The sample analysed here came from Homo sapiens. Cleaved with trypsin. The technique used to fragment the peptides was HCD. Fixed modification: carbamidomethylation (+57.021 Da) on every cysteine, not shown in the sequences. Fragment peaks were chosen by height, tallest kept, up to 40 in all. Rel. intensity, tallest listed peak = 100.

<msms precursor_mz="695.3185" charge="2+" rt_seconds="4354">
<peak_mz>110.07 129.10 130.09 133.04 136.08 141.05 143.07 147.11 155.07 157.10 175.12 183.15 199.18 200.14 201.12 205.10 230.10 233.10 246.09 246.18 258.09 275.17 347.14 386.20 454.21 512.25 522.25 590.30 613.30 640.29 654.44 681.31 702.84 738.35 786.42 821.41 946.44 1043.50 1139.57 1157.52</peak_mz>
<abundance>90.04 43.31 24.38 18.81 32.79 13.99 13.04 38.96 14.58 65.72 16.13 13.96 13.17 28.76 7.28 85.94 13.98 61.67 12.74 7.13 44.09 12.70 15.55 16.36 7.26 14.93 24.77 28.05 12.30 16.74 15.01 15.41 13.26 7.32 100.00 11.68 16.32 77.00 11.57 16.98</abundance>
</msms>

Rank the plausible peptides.
TMNPCPVWEQK - 99%

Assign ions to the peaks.
y1-H2O = 129.10; y1-NH3 = 130.09; immonium C(cam) = 133.04; y1 = 147.11; a2 = 205.10; internal-PC-CO = 230.10; b2 = 233.10; internal-MN = 246.09; internal-PC = 258.09; y2 = 275.17; b3 = 347.14; y3-H2O = 386.20; internal-PVWE = 512.25; y8 2+ = 522.25; y4 = 590.30; internal-PCPVW = 640.29; y6 = 786.42; y7 = 946.44; y8 = 1043.50